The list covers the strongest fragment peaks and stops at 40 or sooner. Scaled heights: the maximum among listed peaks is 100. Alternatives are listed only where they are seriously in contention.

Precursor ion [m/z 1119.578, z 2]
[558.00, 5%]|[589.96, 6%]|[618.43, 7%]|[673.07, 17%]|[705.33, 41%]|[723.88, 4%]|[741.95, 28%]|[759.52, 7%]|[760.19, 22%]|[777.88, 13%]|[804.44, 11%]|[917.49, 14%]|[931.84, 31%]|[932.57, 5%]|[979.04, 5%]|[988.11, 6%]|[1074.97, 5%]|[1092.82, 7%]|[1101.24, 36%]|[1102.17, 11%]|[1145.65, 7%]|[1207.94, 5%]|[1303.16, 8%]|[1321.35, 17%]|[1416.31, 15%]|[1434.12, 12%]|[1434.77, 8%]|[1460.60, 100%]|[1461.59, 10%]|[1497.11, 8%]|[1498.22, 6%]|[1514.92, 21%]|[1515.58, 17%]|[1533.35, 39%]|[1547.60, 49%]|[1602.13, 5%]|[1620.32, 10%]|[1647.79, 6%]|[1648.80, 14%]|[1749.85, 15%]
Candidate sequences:
#1 DFILTTSPSMDILVSSNLER (99%)
PTMs: none | Theoretical neutral mass: 2237.1249 Da | Share of listed intensity explained: 56% | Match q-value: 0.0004 | Source protein: Threonine synthase (C8U37_11926, A0A2T5IDU3) | Location: 311-330
Ions assigned:
[558.00, 5%] [none]|[589.96, 6%] [none]|[618.43, 7%] [y5]|[673.07, 17%] [none]|[705.33, 41%] [y6]|[723.88, 4%] [none]|[741.95, 28%] [none]|[759.52, 7%] [none]|[760.19, 22%] [b7-H2O]|[777.88, 13%] [none]|[804.44, 11%] [y7]|[917.49, 14%] [y8]|[931.84, 31%] [y17^2]|[932.57, 5%] [none]|[979.04, 5%] [none]|[988.11, 6%] [none]|[1074.97, 5%] [none]|[1092.82, 7%] [none]|[1101.24, 36%] [none]|[1102.17, 11%] [none]|[1145.65, 7%] [y10]|[1207.94, 5%] [none]|[1303.16, 8%] [none]|[1321.35, 17%] [b12]|[1416.31, 15%] [none]|[1434.12, 12%] [none]|[1434.77, 8%] [b13]|[1460.60, 100%] [y13]|[1461.59, 10%] [y13 M+1]|[1497.11, 8%] [none]|[1498.22, 6%] [none]|[1514.92, 21%] [none]|[1515.58, 17%] [b14-H2O]|[1533.35, 39%] [none]|[1547.60, 49%] [y14]|[1602.13, 5%] [none]|[1620.32, 10%] [none]|[1647.79, 6%] [none]|[1648.80, 14%] [y15]|[1749.85, 15%] [y16]

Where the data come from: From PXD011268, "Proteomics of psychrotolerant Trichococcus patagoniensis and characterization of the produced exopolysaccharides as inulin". In terms of species, the sample is from Trichococcus patagoniensis. Conditions of this sample: strain: DSM 18806T; material: cells; treatment: growth at 30 °C; extract: French press lysate, in-gel tryptic digest; fraction: gel slice b. Proteolysis was carried out with trypsin. Spectra were acquired by CID fragmentation; the instrument was LTQ Orbitrap. The fragment scans are low resolution (about ±0.5 m/z).